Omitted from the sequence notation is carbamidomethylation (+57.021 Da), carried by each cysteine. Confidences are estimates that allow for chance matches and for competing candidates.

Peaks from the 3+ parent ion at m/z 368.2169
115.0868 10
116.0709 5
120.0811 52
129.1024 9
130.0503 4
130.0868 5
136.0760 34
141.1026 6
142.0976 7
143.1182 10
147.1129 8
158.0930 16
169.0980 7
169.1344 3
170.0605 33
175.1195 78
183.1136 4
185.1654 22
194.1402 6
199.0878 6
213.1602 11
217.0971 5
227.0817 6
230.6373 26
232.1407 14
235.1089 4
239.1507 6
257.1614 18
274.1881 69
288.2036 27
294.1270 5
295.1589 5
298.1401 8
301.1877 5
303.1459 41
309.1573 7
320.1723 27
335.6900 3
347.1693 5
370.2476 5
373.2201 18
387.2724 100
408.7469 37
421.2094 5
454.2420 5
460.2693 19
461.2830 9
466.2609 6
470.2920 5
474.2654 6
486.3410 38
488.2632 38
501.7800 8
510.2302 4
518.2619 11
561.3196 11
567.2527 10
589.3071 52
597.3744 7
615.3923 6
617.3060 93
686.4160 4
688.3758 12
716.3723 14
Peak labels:
175.1195	y1 +R
274.1881	y2 +V
387.2724	y3 +I
194.1402	y3(2+)
486.3410	y4 +V
686.4160	y6 +AE
470.2920	y8(2+) +RP
320.1723	b2 +YR
488.2632	b4 +PA
617.3060	b5 +E
309.1573	b5(2+)
716.3723	b6 +V
158.0930	y1-NH3
257.1614	y2-NH3
370.2476	y3-NH3
597.3744	y5-H2O
461.2830	y8-H2O(2+)
303.1459	b2-NH3
460.2693	a4
589.3071	a5
688.3758	a6
141.1026	internal PA-CO
169.0980	internal PA
185.1654	internal VI-CO
213.1602	internal VI
298.1401	internal PAE
454.2420	internal RPAE
136.0760	Imm-Y
Candidate: YRPAEVIVR, 99%
Modifications: none
Theoretical neutral mass: 1101.6295 Da
Precursor mass error: -0.5 ppm
Explained intensity: 66%
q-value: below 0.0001

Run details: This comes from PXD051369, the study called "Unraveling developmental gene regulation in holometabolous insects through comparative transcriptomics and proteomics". The analysed material came from Bombyx mori. Sample details: material: whole animal; time: pupa, day 3 post-pupation; stage: pupa. The digestion used trypsin. Run on Orbitrap Exploris 480, fragmented with HCD.